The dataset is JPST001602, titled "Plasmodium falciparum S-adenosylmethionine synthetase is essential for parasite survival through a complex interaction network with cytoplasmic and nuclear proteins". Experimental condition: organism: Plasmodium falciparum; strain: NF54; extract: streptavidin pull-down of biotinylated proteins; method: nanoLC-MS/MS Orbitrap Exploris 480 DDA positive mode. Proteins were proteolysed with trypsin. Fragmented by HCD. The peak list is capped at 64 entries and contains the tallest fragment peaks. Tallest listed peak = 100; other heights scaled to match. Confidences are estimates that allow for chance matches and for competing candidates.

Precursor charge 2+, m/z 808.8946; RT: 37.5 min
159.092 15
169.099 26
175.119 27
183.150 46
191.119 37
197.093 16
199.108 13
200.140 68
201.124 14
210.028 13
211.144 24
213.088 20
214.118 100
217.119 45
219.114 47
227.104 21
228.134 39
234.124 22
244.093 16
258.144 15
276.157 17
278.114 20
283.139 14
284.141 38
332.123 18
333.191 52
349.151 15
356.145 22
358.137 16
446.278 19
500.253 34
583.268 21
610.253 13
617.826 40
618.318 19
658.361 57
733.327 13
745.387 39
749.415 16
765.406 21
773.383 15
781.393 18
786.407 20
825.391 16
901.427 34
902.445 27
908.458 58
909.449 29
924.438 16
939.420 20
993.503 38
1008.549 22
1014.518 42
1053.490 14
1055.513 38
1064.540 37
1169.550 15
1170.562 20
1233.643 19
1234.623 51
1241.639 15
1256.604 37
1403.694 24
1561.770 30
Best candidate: VNFSNFYSPDIWK
Confidence: confident
Molecular formula: C78H105N17O21; Precursor error: +4.7 ppm; Explained intensity: 27%; Bonds covered: 9 of 12; Precursor neutral mass: 1615.775 Da
Assigned peaks:
- 333.191: y2
- 446.278: y3
- 658.361: y5
- 745.387: y6
- 908.458: y7
- 1055.513: y8
- 1169.550: y9
- 1256.604: y10
- 214.118: b2
- 197.093: b2-17
- 349.151: internal NFS
- 159.092: imm W
- 1170.562: y9 isotope